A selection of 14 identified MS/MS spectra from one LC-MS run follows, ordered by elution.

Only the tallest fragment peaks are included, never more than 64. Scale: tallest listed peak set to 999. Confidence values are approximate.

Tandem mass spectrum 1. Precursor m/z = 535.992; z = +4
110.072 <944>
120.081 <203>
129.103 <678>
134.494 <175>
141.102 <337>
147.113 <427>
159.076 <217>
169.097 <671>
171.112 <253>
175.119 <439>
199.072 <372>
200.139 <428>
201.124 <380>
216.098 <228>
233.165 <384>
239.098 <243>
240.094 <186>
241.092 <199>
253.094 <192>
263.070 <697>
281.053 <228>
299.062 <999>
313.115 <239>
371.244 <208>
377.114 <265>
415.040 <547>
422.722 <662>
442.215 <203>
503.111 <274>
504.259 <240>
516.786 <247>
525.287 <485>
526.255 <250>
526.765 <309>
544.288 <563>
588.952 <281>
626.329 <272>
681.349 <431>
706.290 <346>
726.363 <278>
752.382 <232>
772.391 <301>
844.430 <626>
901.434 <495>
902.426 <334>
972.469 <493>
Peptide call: M[+15.9949]DNPTDSAGKC[+57.0215]PVAHGNTPR, 90%
Precursor neutral mass: 2139.939 Da
Matched peaks: H immonium at 110.072 | y1 at 175.119 | b2-CH4SO at 199.072 | SAG internal at 216.098 | b2 at 263.070 | b3-CH4SO at 313.115 | b3 at 377.114 | y5 at 544.288 | y17³⁺ at 588.952 | y6 at 681.349 | y14²⁺ at 726.363 | y7 at 752.382

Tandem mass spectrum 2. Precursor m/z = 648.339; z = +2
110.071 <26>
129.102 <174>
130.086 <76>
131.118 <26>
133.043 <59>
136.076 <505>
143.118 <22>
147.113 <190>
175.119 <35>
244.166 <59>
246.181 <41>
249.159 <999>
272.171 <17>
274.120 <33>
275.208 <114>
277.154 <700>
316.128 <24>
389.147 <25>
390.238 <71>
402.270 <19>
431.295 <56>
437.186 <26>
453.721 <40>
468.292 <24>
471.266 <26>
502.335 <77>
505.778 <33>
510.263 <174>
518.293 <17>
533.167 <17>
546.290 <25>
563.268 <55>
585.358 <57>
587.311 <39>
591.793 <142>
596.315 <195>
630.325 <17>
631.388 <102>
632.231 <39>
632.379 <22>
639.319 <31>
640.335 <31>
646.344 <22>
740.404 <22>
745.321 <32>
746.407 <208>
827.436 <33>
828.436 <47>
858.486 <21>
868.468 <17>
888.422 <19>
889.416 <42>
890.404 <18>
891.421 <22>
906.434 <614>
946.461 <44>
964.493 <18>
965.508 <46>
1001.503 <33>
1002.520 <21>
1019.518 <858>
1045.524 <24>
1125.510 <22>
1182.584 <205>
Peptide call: IYLC[+57.0215]DEAGVKK, 99%
Precursor neutral mass: 1294.663 Da
Matched peaks: y1-H2O at 129.102 | y1-NH3 at 130.086 | C(cam) immonium at 133.043 | Y immonium at 136.076 | y1 at 147.113 | a2 at 249.159 | LC[+57.0215] internal at 274.120 | y2 at 275.208 | b2 at 277.154 | LC[+57.0215]D internal at 389.147 | b3 at 390.238 | y4 at 431.295 | YLC[+57.0215] internal at 437.186 | y8²⁺ at 453.721 | y5 at 502.335 | y9²⁺ at 510.263 | y10²⁺ at 591.793 | y7 at 746.407 | y8-H2O at 888.422 | y8-NH3 at 889.416 | y8 at 906.434 | y9-H2O at 1001.503 | y9 at 1019.518 | y10 at 1182.584

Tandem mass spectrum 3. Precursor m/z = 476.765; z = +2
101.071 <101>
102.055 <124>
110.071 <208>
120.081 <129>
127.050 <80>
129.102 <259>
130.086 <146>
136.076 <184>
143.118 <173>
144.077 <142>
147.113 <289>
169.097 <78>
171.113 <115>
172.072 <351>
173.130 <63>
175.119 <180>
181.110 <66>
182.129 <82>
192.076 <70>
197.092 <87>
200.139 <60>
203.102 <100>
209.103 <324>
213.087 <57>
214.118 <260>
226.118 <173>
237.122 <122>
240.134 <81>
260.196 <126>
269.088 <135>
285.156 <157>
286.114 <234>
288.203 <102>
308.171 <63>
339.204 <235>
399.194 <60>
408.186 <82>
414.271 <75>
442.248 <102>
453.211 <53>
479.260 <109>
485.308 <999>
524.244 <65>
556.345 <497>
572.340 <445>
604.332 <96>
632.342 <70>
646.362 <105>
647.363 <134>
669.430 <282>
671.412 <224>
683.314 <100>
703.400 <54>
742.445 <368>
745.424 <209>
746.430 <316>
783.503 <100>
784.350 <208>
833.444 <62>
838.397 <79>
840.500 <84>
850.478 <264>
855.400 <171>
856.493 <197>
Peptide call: AHVLDELR, 85%
Precursor neutral mass: 951.515 Da
Matched peaks: E immonium at 102.055 | H immonium at 110.071 | y1 at 175.119 | a2 at 181.110 | b2 at 209.103 | y2 at 288.203 | b3 at 308.171

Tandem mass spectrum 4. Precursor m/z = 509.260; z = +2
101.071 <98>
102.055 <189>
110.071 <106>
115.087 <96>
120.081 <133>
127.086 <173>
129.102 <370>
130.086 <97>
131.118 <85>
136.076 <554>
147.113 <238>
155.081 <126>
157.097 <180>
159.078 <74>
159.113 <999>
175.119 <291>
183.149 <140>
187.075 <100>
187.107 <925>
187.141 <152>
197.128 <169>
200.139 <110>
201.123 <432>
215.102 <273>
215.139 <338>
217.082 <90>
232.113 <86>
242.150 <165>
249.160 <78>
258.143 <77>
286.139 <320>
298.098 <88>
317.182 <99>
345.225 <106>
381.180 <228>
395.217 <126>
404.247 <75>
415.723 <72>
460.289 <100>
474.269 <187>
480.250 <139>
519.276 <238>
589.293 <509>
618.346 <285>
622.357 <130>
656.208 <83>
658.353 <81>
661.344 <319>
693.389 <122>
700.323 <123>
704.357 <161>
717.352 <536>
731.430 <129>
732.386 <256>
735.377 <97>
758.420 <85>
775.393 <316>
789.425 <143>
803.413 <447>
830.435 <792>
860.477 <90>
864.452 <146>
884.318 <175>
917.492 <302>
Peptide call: DVAAGMQVAR, 99%
Precursor neutral mass: 1016.505 Da
Matched peaks: Q immonium at 101.071 | y1 at 175.119 | a2 at 187.107 | b2 at 215.102 | VAA internal at 242.150 | a3 at 258.143 | b3 at 286.139 | y3 at 345.225 | y6 at 661.344 | y7 at 732.386 | y8 at 803.413

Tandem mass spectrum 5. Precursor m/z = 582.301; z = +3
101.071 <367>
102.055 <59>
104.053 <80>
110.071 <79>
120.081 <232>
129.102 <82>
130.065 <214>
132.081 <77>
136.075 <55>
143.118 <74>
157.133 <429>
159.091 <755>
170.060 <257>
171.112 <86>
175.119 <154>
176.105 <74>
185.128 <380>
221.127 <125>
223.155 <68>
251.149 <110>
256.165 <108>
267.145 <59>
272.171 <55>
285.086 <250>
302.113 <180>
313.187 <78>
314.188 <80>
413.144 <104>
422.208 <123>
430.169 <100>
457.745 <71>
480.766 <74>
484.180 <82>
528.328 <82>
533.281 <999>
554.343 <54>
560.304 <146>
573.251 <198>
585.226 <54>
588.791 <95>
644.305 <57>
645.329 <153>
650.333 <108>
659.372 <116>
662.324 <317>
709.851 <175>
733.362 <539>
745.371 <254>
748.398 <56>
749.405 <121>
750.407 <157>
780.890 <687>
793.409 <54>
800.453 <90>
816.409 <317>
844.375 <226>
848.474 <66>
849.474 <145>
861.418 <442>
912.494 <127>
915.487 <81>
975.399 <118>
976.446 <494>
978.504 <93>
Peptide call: LAAAELFDRDDAGKPR, 99%
Precursor neutral mass: 1743.881 Da
Matched peaks: E immonium at 102.055 | F immonium at 120.081 | a2 at 157.133 | y1 at 175.119 | b2 at 185.128 | b3 at 256.165 | y2 at 272.171 | y8²⁺ at 457.745 | y5 at 528.328 | y10²⁺ at 588.791 | y11²⁺ at 645.329 | y12²⁺ at 709.851 | y13²⁺ at 745.371 | y14²⁺ at 780.890 | y15²⁺ at 816.409
Likely co-fragmented peptide: WDQAEPNFR [z=2] - b2 at 302.113 | b3 at 430.169 | y4 at 533.281 | y5 at 662.324 | y6 at 733.362 | y7 at 861.418 | y8 at 976.446

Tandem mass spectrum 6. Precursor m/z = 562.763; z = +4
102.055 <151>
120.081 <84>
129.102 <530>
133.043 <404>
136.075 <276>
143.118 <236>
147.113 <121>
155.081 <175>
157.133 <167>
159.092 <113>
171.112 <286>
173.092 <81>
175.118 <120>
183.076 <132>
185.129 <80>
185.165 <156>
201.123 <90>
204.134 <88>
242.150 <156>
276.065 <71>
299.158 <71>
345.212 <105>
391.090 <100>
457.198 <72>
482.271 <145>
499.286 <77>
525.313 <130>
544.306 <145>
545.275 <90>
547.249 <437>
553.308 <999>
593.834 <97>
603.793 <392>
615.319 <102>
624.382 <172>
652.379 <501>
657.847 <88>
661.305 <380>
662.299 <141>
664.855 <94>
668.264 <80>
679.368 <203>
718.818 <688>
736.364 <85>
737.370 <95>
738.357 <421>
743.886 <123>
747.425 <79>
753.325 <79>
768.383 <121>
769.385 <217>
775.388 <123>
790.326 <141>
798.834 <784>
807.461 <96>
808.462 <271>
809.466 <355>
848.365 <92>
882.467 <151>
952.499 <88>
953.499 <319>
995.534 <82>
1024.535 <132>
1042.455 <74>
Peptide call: ERPVAVC[+57.0215]DDISC[+57.0215]WSQNRR, 90%
Precursor neutral mass: 2247.023 Da
Matched peaks: a1 at 102.055 | C(cam) immonium at 133.043 | W immonium at 159.092 | y1 at 175.118 | C[+57.0215]DD internal at 391.090 | b4 at 482.271 | a5 at 525.313 | y8²⁺ at 547.249 | b5 at 553.308 | y9²⁺ at 603.793 | a6 at 624.382 | b6 at 652.379 | y10²⁺ at 661.305 | y11²⁺ at 718.818 | y12-NH3²⁺ at 790.326 | y12²⁺ at 798.834 | y13²⁺ at 848.365 | b9 at 1042.455

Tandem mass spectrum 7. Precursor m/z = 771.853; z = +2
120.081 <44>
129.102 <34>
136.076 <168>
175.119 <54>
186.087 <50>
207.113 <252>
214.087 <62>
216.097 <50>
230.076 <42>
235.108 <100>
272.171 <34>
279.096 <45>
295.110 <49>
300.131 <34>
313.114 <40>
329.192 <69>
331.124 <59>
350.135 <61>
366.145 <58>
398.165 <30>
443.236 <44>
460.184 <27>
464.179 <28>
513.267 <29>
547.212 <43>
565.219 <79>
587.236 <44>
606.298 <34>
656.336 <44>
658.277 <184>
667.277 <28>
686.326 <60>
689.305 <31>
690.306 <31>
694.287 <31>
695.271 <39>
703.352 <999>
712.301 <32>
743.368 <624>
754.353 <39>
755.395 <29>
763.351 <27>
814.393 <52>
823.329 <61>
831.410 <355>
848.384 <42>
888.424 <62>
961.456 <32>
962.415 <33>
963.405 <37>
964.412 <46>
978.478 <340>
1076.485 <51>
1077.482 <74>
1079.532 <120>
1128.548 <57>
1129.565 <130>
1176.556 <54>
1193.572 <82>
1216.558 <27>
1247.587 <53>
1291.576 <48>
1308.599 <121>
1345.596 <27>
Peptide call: AYDNTFQPYNGPR, 99%
Precursor neutral mass: 1541.691 Da
Matched peaks: F immonium at 120.081 | Y immonium at 136.076 | y1 at 175.119 | a2 at 207.113 | NT internal at 216.097 | DN internal at 230.076 | b2 at 235.108 | y2 at 272.171 | YD internal at 279.096 | DNT-H2O internal at 313.114 | y3 at 329.192 | DNT internal at 331.124 | b3 at 350.135 | y4 at 443.236 | b4 at 464.179 | b5-H2O at 547.212 | b5 at 565.219 | y5 at 606.298 | y6-NH3 at 686.326 | b6-H2O at 694.287 | b6-NH3 at 695.271 | y6 at 703.352 | b6 at 712.301 | y7-NH3 at 814.393 | b7-NH3 at 823.329 | y7 at 831.410 | y8-NH3 at 961.456 | y8 at 978.478 | y9 at 1079.532 | y10-NH3 at 1176.556 | y10 at 1193.572 | y11-NH3 at 1291.576 | y11 at 1308.599

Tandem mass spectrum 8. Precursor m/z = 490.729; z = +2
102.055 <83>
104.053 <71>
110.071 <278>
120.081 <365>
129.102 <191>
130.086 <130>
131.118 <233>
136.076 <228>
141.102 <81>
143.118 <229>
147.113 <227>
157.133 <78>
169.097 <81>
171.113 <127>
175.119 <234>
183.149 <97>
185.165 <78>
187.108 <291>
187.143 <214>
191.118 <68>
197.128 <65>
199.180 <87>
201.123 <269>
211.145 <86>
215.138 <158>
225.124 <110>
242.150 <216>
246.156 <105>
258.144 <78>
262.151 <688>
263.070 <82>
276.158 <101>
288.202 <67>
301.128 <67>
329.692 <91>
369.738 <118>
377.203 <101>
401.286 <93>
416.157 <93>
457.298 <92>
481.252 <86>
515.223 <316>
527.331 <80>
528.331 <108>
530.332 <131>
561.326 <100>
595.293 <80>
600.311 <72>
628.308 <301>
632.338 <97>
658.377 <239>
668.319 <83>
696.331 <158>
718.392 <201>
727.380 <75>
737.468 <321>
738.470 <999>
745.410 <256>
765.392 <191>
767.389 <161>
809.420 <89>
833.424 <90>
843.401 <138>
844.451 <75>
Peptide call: M[+15.9949]DGMELLR, 90%
Precursor neutral mass: 979.443 Da
Matched peaks: E immonium at 102.055 | M immonium at 104.053 | y1 at 175.119 | b2 at 263.070 | y2 at 288.202 | y3 at 401.286 | y4 at 530.332 | y6 at 718.392 | y7 at 833.424
Likely co-fragmented peptide: HYDVIVSPAITEK [z=3] - y1 at 147.113 | y2 at 276.158 | b2 at 301.128 | y3 at 377.203 | b3 at 416.157 | b4 at 515.223 | y5 at 561.326 | b5 at 628.308 | y6 at 658.377 | b6 at 727.380 | y7 at 745.410

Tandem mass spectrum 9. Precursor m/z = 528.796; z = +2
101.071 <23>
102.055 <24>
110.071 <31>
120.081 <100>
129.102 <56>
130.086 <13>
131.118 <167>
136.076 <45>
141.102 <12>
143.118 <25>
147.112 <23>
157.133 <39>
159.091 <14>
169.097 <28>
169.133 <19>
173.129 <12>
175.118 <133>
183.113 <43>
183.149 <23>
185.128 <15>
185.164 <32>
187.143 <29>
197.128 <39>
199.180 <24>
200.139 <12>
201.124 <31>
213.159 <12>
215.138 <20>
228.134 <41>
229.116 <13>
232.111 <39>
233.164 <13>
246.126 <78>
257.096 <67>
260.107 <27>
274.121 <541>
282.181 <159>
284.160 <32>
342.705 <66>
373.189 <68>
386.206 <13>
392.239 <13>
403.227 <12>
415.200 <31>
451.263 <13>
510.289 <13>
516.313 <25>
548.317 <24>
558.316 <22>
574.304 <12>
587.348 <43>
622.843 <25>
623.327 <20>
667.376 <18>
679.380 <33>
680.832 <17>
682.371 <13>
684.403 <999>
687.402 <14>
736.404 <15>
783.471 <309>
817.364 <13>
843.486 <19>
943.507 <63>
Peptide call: LC[+57.0215]VPAILDR, 99%
Precursor neutral mass: 1055.577 Da
Matched peaks: PA-CO internal at 141.102 | AI-CO internal at 157.133 | PA internal at 169.097 | VP-CO internal at 169.133 | y1 at 175.118 | AI internal at 185.128 | VP internal at 197.128 | LD-CO internal at 201.124 | LD internal at 229.116 | C[+57.0215]V-CO internal at 232.111 | a2 at 246.126 | C[+57.0215]V internal at 260.107 | b2 at 274.121 | PAI internal at 282.181 | y6²⁺ at 342.705 | b3 at 373.189 | y3-NH3 at 386.206 | y7²⁺ at 392.239 | y3 at 403.227 | PAILD internal at 510.289 | y4 at 516.313 | y5 at 587.348 | y6-NH3 at 667.376 | y6 at 684.403 | y7 at 783.471 | y8 at 943.507

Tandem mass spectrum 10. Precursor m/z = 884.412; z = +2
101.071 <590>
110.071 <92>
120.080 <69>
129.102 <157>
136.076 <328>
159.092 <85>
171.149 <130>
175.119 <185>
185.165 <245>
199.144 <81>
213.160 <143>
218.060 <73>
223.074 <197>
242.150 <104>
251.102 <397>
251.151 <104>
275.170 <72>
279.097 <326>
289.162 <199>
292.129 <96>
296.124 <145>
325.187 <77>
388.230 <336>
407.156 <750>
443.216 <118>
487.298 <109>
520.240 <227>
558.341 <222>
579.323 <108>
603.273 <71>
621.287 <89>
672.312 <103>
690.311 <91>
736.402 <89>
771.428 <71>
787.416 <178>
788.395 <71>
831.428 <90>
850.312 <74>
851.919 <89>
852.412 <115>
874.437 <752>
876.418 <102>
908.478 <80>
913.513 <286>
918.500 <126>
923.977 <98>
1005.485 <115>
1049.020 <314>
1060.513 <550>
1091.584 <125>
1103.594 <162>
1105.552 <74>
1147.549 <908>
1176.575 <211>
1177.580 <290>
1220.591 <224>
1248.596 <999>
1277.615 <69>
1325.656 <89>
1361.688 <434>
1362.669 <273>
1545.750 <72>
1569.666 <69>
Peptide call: DYQLTSWSNDAVVNR, 90%
Precursor neutral mass: 1766.809 Da
Matched peaks: Q immonium at 101.071 | Y immonium at 136.076 | W immonium at 159.092 | VV-CO internal at 171.149 | y1 at 175.119 | VV internal at 199.144 | QL internal at 242.150 | a2 at 251.102 | b2 at 279.097 | y2 at 289.162 | YQ internal at 292.129 | y3 at 388.230 | b3 at 407.156 | y4 at 487.298 | b4 at 520.240 | y5 at 558.341 | b5-H2O at 603.273 | b5 at 621.287 | b6-H2O at 690.311 | y8 at 874.437 | y9 at 1060.513 | y10 at 1147.549 | y11 at 1248.596 | y12 at 1361.688

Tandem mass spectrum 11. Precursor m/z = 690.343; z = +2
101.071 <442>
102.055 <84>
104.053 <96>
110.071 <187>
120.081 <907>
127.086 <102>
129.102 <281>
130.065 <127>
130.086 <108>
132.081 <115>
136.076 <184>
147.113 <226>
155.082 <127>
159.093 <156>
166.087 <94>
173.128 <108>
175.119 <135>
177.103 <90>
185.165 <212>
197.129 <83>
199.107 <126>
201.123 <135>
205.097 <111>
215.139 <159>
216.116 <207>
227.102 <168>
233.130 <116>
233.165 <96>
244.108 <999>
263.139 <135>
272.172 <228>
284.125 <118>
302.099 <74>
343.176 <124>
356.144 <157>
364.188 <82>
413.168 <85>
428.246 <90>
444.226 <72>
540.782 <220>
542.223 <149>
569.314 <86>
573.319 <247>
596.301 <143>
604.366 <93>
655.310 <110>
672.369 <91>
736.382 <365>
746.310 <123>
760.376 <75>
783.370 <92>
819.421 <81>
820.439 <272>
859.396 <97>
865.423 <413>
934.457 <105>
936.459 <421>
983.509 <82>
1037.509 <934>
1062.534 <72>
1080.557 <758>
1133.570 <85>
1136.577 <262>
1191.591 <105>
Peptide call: GWVTAEYGMLPR, 99%
Precursor neutral mass: 1378.671 Da
Matched peaks: E immonium at 102.055 | M immonium at 104.053 | Y immonium at 136.076 | W immonium at 159.093 | y1 at 175.119 | a2 at 216.116 | b2 at 244.108 | y2 at 272.172 | b3 at 343.176 | b4 at 444.226 | y5 at 573.319 | y6 at 736.382 | y7 at 865.423 | y8 at 936.459 | y9 at 1037.509 | y10 at 1136.577
Likely co-fragmented peptide: FGPEEWLQPYTDKTVEK [z=3] - y1 at 147.113 | b2 at 205.097 | y5 at 604.366 | b6 at 746.310 | y7 at 820.439 | b7 at 859.396 | y8 at 983.509 | y9 at 1080.557

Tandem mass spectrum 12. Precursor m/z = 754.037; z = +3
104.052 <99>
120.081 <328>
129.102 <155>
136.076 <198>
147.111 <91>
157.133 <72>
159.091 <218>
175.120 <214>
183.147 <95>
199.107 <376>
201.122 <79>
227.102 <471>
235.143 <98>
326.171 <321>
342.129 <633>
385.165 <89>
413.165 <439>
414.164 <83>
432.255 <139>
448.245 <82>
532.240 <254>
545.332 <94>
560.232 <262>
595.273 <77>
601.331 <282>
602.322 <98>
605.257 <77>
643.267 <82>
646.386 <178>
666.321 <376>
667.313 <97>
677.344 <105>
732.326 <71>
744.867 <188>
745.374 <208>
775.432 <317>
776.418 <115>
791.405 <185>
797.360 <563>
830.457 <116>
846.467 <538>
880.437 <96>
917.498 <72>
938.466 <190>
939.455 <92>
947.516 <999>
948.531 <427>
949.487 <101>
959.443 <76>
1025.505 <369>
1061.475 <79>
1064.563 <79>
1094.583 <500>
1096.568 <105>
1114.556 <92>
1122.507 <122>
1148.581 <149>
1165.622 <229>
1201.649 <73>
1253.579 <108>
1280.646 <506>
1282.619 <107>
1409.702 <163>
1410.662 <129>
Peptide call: SHLDAAAMPLDISFNTQATTR, 90%
Precursor neutral mass: 2259.089 Da
Matched peaks: M immonium at 104.052 | F immonium at 120.081 | y1 at 175.120 | y4 at 448.245 | b6 at 595.273 | b7 at 666.321 | y7 at 791.405 | b8 at 797.360 | y8 at 938.466 | y9 at 1025.505 | b11 at 1122.507

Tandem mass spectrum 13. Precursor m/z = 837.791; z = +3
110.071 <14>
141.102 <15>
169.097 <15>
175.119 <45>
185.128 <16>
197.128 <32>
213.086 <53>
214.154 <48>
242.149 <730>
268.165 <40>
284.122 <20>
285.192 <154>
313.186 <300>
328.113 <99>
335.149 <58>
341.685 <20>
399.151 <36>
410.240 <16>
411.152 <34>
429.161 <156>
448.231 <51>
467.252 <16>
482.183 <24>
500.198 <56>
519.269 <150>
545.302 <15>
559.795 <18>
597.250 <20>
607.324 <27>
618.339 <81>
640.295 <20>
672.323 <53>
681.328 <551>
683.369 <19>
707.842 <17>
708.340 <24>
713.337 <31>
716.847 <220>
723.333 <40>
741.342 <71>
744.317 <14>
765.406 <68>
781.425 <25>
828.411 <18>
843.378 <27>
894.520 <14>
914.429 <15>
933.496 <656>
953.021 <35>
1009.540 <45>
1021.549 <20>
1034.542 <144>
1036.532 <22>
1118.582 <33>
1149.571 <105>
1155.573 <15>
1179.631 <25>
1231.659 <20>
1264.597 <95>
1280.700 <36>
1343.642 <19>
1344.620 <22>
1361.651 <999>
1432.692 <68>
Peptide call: LQVEHPITEAITGIDLVHEQIR, 99%
Precursor neutral mass: 2510.351 Da
Matched peaks: H immonium at 110.071 | y1 at 175.119 | a2 at 214.154 | b2 at 242.149 | y5²⁺ at 341.685 | y4 at 545.302 | b10²⁺ at 559.795 | b5 at 607.324 | y6 at 781.425 | y7 at 894.520 | y17²⁺ at 953.021 | y8 at 1009.540 | y18²⁺ at 1021.549 | b10 at 1118.582 | y10 at 1179.631 | b11 at 1231.659 | y11 at 1280.700
Likely co-fragmented peptide: AGIAPDDTPAFVALC[+57.0215]R [z=2] - b4 at 313.186 | y2 at 335.149 | b5 at 410.240 | y3 at 448.231 | y4 at 519.269 | y5 at 618.339 | b7 at 640.295 | b8 at 741.342 | y6 at 765.406 | y8 at 933.496 | y9 at 1034.542 | y10 at 1149.571 | b12 at 1155.573 | y11 at 1264.597 | y12 at 1361.651 | y13 at 1432.692

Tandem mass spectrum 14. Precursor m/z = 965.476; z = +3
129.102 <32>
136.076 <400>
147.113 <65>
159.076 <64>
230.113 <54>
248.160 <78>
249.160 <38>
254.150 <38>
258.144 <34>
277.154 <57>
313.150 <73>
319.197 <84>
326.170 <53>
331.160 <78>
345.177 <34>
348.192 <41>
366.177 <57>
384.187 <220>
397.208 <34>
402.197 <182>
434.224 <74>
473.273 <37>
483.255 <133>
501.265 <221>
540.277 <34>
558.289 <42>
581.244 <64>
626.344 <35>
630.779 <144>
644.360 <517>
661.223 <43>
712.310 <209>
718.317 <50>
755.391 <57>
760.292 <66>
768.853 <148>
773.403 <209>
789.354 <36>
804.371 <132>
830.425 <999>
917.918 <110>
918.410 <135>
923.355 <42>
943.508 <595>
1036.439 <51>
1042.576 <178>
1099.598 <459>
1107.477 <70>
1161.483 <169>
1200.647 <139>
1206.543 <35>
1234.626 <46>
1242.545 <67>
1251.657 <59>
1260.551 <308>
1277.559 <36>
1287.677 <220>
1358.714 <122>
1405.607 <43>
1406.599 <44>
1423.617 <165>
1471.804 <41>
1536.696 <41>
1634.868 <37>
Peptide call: SAATAVGC[+57.0215]AENEVYLASTGVIGEPLDATK, 99%
Precursor neutral mass: 2893.406 Da
Matched peaks: y1-H2O at 129.102 | Y immonium at 136.076 | y1 at 147.113 | b2 at 159.076 | b3 at 230.113 | y2 at 248.160 | YL-CO internal at 249.160 | TGV internal at 258.144 | YL internal at 277.154 | b4-H2O at 313.150 | y3 at 319.197 | PLD internal at 326.170 | b4 at 331.160 | STGV internal at 345.177 | YLA internal at 348.192 | b5-H2O at 384.187 | IGEP internal at 397.208 | b5 at 402.197 | y4 at 434.224 | a6 at 473.273 | b6-H2O at 483.255 | b6 at 501.265 | b7-H2O at 540.277 | b7 at 558.289 | y6-H2O at 626.344 | y6 at 644.360 | b8 at 718.317 | y7-H2O at 755.391 | y7 at 773.403 | b9 at 789.354 | y8 at 830.425 | y9 at 943.508 | y10 at 1042.576 | y11 at 1099.598 | b12 at 1161.483 | y12 at 1200.647 | b13-H2O at 1242.545 | b13 at 1260.551 | y13 at 1287.677 | y14 at 1358.714 | b14-H2O at 1405.607 | b14-NH3 at 1406.599 | b14 at 1423.617 | y15 at 1471.804 | b15 at 1536.696 | y16 at 1634.868

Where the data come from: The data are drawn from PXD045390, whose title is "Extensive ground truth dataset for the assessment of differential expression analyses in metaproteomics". Protein cleavage by trypsin. Measured on Orbitrap Exploris 480 (HCD).